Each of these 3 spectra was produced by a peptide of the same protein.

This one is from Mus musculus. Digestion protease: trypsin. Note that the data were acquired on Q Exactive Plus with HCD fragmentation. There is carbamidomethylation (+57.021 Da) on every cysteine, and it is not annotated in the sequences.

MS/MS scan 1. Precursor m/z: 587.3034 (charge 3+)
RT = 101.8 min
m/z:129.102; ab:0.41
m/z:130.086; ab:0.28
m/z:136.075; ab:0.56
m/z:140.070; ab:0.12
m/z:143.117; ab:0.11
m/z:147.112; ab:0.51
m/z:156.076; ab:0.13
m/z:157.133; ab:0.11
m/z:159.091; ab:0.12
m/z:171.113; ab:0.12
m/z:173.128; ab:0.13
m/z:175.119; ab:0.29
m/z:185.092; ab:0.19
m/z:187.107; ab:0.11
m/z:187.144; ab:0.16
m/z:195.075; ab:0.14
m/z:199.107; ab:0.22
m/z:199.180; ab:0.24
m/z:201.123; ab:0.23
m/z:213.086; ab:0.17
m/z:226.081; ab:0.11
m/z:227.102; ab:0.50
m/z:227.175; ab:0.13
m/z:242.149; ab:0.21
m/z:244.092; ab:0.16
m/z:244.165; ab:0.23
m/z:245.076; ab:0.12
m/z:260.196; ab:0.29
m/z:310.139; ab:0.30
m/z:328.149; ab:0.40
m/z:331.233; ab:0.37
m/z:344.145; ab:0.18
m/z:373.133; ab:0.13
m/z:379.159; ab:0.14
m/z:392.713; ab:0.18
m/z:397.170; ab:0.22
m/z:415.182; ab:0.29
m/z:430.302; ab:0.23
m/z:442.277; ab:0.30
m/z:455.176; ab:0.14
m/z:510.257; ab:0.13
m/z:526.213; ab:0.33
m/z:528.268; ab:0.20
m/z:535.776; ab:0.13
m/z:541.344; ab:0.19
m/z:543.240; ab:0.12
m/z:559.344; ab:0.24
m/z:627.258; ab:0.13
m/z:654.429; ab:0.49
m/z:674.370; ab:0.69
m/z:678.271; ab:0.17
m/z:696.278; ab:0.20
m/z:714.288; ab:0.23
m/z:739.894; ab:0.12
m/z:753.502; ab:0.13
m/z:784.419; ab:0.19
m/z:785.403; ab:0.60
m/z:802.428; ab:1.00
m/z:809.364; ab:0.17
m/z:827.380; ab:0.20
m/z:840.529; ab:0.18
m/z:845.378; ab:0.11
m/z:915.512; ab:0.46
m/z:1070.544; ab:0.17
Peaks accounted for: 129.10 is y1-18, 130.09 is y1-17, 143.12 is VA-28 internal, 147.11 is y1, 171.11 is VA internal, 173.13 is SL-28 internal, 185.09 is SP internal, 199.11 is PE-28 internal, 199.18 is LI-28 internal, 201.12 is SL internal, 213.09 is b2-18, 227.10 is PE internal, 227.18 is LI internal, 242.15 is IQ internal, 244.09 is QD internal, 245.08 is DE internal, 260.20 is y2, 310.14 is PET-18 internal, 328.15 is PET internal, 331.23 is y3, 344.15 is DEV internal, 373.13 is QDE internal, 392.71 is y7-18^2+, 397.17 is b4-18, 415.18 is b4, 430.30 is y4, 526.21 is b5-18, 528.27 is PETSL internal, 559.34 is y5, 627.26 is b6-18, 674.37 is y6, 714.29 is b7-18, 784.42 is y7-18, 785.40 is y7-17, 802.43 is y7, 827.38 is b8-18, 915.51 is y8
Top hit: ETSPETSLIQDEVALK (very high)

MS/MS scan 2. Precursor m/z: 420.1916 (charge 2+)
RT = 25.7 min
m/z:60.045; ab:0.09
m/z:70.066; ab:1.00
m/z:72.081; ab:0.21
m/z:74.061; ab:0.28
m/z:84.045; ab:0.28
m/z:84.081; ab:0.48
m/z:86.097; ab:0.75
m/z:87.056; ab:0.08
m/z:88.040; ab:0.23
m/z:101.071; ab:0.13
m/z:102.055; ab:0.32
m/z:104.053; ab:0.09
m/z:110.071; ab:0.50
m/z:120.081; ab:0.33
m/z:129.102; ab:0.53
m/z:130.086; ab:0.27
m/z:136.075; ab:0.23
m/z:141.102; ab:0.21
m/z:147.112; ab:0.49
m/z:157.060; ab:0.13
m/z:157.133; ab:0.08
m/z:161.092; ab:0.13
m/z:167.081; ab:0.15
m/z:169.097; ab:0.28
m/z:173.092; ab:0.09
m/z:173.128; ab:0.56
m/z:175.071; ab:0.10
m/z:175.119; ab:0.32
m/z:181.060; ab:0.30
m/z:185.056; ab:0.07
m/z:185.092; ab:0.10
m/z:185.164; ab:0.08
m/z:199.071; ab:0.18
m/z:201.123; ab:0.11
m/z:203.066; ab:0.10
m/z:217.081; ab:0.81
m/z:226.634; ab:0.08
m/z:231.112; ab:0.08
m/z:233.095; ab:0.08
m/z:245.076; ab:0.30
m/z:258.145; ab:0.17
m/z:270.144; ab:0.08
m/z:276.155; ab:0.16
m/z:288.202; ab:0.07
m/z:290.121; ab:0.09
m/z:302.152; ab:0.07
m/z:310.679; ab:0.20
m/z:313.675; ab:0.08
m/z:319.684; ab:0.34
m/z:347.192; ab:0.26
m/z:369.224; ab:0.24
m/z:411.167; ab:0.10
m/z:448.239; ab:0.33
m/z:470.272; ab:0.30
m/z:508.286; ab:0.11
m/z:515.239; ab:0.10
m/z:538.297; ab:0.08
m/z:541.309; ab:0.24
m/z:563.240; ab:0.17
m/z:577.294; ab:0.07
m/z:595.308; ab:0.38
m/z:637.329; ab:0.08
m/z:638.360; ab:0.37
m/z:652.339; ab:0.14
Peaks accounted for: 74.06 is imm. T, 84.05 is imm. E-18, 84.08 is imm. K-17, 88.04 is a1, 102.06 is imm. E, 120.08 is imm. F, 129.10 is y1-18, 130.09 is y1-17, 147.11 is y1, 217.08 is a2, 245.08 is b2, 258.15 is y2-18, 276.16 is y2, 347.19 is y3, 448.24 is y4, 577.29 is y5-18, 595.31 is y5
Top hit: DEFTAEK (very high)
Looks chimeric with: TVPATPPR/2 at m/z 419.74, with 175.12 is y1, 201.12 is b2, 369.22 is y3, 470.27 is y4, 541.31 is y5, 638.36 is y6

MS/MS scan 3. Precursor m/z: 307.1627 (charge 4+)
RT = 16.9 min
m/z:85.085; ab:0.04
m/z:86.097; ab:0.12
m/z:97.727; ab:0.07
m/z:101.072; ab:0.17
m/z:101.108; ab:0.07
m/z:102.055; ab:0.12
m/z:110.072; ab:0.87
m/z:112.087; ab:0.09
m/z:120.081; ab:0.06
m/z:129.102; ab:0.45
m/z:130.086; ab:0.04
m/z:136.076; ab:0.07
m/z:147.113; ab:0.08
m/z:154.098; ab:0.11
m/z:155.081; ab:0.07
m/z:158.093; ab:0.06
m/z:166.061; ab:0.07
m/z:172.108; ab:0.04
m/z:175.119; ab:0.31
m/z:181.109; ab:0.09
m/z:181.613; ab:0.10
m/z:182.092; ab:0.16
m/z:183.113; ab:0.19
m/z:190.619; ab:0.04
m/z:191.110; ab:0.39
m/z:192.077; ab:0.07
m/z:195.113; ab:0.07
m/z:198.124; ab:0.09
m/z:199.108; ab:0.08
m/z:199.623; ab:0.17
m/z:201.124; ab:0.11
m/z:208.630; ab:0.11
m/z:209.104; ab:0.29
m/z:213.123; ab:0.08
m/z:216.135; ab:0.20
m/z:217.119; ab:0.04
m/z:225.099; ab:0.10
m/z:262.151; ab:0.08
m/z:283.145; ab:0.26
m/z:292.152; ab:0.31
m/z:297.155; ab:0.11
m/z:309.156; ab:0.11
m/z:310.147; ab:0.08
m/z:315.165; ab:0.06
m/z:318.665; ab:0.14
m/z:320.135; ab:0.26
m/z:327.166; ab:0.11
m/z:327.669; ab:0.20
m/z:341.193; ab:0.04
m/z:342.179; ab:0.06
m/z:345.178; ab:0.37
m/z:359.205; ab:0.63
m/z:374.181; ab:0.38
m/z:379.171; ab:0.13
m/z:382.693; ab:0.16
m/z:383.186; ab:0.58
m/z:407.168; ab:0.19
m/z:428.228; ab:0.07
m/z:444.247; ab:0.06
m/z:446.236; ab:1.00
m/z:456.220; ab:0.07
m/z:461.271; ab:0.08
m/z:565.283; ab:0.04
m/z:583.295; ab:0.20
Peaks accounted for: 101.07 is imm. Q, 101.11 is a1, 102.06 is imm. E, 110.07 is imm. H, 112.09 is imm. R-17, 158.09 is y1-17, 175.12 is y1, 181.11 is AH-28 internal, 198.12 is b2-18, 199.11 is b2-17, 209.10 is AH internal, 216.14 is b2, 225.10 is HS internal, 262.15 is y2, 283.15 is y5-18^2+, 292.15 is y5^2+, 318.67 is y6-18^2+, 327.17 is b3-18, 327.67 is y6^2+, 341.19 is y3-18, 342.18 is y3-17, 345.18 is b3, 359.21 is y3, 382.69 is y7-18^2+, 383.19 is y7-17^2+, 428.23 is y4-18, 444.25 is b4, 446.24 is y4, 565.28 is y5-18, 583.30 is y5
Top hit: KSEVQAHSPSR (very high)

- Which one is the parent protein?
  Microtubule-associated protein 2 (Map2, P20357).